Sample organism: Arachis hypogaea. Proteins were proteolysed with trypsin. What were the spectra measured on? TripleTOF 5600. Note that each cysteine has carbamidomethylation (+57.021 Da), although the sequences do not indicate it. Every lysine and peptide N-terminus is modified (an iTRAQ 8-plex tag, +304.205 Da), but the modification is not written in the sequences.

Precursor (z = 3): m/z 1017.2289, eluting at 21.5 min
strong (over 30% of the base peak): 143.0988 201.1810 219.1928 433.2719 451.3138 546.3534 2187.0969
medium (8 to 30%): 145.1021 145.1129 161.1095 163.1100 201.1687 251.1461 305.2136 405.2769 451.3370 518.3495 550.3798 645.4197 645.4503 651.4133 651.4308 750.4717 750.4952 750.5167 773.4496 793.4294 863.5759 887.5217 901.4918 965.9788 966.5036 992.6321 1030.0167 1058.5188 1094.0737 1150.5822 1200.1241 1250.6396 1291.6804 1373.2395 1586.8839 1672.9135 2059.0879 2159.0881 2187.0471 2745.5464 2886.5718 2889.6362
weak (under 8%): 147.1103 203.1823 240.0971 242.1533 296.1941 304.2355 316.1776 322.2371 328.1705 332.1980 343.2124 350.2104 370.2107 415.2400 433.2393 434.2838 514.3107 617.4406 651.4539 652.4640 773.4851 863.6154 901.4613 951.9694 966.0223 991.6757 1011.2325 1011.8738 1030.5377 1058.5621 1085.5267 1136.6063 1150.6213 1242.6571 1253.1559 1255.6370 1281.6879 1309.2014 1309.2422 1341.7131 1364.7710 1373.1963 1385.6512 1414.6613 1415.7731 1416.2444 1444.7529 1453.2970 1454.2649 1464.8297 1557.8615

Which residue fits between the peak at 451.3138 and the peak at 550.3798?
gap=99.0660; residue=valine (V); residue mass=99.0684

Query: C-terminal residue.
K, that is, lysine.

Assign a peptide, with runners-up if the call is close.
QIVQNLRGENESEEQGAIVTVK
Estimated confidence: near certain, 99%

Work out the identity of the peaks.
433.2719 (b1) | 451.3138 (y1) | 2187.0969 (b17) | 546.3534 (b2) | 550.3798 (y2) | 651.4308 (y3) | 645.4197 (b3) | 750.4952 (y4) | 1058.5188 (b16^2+) | 305.2136 (cleaved tag) | 1200.1241 (b19^2+) | 1150.5822 (b18^2+) | 2159.0881 (a17) | 518.3495 (a2) | 793.4294 (b11^2+) | 405.2769 (a1) | 887.5217 (b5) | 965.9788 (b14^2+) | 1030.0167 (b15^2+) | 863.5759 (y5) | 1250.6396 (b20^2+) | 1672.9135 (b12) | 1291.6804 (b21-NH3^2+) | 434.2838 (y1-NH3) | 1309.2014 (y21^2+) | 1464.8297 (y11) | 901.4613 (b13^2+) | 1085.5267 (b17-NH3^2+) | 1011.2325 (p-H2O^3+) | 773.4851 (b4) | 617.4406 (a3)

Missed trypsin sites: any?
Missed cleavage count: 1; located after R7.